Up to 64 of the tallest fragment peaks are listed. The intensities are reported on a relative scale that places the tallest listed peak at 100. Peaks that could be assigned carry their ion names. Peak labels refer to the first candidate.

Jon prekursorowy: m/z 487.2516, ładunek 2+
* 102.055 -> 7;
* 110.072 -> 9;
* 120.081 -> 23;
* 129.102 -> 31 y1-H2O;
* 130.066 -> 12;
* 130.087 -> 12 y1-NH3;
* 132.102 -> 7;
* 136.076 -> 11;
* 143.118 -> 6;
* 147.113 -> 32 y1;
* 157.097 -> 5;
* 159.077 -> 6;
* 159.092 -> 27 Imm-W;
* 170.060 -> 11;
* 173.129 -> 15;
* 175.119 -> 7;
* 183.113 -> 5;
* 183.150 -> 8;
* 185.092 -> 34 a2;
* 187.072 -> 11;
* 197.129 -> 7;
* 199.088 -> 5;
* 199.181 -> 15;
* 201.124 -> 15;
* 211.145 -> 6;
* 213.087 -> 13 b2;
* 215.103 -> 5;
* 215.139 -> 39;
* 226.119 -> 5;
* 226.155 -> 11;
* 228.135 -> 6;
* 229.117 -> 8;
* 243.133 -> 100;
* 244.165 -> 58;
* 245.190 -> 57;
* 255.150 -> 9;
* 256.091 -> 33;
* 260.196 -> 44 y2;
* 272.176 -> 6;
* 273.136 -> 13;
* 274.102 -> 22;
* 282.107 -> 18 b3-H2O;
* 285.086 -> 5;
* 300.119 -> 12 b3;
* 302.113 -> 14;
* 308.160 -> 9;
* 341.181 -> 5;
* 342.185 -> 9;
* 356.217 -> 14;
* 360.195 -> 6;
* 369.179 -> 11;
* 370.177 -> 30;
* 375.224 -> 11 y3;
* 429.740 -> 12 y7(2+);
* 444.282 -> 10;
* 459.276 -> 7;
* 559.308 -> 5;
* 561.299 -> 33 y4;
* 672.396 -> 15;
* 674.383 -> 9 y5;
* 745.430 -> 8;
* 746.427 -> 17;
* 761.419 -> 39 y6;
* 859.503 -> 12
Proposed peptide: DPSIWDLK (firm)
Elemental formula: C45H68N10O14
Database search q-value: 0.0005
Residues the ladder does not order: none

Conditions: The proteins were cleaved with trypsin. Peptide fragmentation: HCD.